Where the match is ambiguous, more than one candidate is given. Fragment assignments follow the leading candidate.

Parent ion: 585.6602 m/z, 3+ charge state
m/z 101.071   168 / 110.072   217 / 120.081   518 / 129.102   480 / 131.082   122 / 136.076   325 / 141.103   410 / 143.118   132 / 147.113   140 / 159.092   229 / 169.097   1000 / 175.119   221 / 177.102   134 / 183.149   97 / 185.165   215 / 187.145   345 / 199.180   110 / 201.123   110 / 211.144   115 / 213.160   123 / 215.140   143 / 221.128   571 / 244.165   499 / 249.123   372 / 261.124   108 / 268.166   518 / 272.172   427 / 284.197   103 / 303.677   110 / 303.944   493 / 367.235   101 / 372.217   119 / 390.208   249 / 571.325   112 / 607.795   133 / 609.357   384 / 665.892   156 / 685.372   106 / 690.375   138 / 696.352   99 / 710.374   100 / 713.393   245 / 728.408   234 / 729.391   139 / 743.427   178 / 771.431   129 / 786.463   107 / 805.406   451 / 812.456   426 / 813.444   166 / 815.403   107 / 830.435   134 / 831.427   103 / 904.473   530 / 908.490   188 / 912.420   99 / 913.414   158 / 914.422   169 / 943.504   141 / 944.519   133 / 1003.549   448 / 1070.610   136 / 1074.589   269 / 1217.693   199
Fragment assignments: [(175.119, "y1"), (390.208, "y3"), (685.372, "y12^2"), (713.393, "y6"), (729.391, "b7"), (812.456, "y7"), (830.435, "b8"), (943.504, "b9")]
Candidate: TKGVDEVTIVN(-17.03)ILTNR
Estimated confidence: 35%
Other contenders: none in contention
Observed mass: 1753.959 Da

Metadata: The biological material was derived from Mus musculus. Experimental condition: genotype: wild type; health: healthy. The digestion used trypsin. Fragmentation by HCD; spectra measured on Q Exactive HF-X.